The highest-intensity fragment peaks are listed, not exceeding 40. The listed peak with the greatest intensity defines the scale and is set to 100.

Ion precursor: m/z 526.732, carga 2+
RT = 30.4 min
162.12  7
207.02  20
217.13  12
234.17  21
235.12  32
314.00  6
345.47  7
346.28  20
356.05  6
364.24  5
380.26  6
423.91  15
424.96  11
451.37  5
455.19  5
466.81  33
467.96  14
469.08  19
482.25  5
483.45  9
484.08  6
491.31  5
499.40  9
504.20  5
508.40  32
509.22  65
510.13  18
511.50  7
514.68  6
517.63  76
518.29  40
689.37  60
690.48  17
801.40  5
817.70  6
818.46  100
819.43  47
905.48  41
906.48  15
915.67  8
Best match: FSEYYESK
How sure: very high
Modifications: none | Elemental formula: C49H65N9O17 | Calculated mass: 1051.4498 Da | Intensity explained: 58% | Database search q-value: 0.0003 | Organism: Butyrivibrio fibrisolvens | Measured neutral mass: 1051.449 Da
Fragment matches:
818.46: y6
517.63: parent-H2O++
509.22: b4-H2O or y4-NH3
689.37: y5
905.48: y7
235.12: b2
234.17: y2
346.28: y3-NH3 or b3-H2O
690.48: y5 iso1
906.48: b7
217.13: b2-H2O or y2-NH3
499.40: a4
345.47: y5++
364.24: b3

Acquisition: Digestion of the proteins employed trypsin. The peptide ions were fragmented by CID. Fragment m/z values are accurate only to about 0.5.